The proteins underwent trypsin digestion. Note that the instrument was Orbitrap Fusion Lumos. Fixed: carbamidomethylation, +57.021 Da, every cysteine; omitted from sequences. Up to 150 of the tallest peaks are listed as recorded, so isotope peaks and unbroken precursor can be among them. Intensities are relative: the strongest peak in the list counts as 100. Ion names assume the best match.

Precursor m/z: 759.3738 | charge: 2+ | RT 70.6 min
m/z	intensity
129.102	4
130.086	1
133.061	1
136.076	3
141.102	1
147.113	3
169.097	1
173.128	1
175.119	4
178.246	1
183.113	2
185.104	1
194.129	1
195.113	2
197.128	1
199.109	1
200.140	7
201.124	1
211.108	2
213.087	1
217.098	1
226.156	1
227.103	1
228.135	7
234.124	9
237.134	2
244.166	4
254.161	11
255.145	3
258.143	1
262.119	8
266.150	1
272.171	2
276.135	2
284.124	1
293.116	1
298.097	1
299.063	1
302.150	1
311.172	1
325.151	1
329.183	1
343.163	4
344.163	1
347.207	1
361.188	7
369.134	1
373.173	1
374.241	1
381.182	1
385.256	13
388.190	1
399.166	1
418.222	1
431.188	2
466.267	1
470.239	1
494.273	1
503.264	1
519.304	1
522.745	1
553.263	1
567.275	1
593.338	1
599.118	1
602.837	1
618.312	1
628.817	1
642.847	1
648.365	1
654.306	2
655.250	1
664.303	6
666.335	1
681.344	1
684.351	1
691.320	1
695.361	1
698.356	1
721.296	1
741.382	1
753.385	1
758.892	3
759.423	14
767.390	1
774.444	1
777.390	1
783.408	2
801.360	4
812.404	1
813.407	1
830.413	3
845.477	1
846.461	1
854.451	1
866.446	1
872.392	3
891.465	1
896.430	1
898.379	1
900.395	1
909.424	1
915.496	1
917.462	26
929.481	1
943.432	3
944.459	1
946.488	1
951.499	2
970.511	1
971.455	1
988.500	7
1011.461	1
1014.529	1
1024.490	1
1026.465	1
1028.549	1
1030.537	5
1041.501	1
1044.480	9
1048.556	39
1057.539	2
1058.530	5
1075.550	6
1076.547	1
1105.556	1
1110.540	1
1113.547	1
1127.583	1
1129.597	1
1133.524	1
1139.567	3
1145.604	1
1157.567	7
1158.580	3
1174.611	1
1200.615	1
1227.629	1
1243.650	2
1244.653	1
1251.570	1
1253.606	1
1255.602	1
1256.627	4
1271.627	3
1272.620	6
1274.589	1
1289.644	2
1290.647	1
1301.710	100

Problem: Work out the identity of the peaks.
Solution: 147.113 [y1+]; 664.303 [y5+]; 801.360 [y6+]; 872.392 [y7+]; 943.432 [y8+]; 1044.480 [y9+]; 522.745 [y9++]; 1157.567 [y10+]; 262.119 [b2+]; 361.188 [b3+]; 854.451 [b8+]; 1127.583 [b10+]; 1256.627 [b11+]; 628.817 [b11++]; 129.102 [y1-H2O+]; 130.086 [y1-NH3+]; 373.173 [y3-H2O+]; 1026.465 [y9-H2O+]; 1139.567 [y10-H2O+]; 1110.540 [b10-NH3+]; 234.124 [a2+]; 1158.580 [y10+ iso1]

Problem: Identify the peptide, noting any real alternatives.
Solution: NFVLTAAHCIEDK
ID confidence: 0.99
Could also be: -

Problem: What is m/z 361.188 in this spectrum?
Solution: The peak at m/z 361.188 is b3+: the first 3 residues (NFV), charge 1+.

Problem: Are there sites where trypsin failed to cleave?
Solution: No.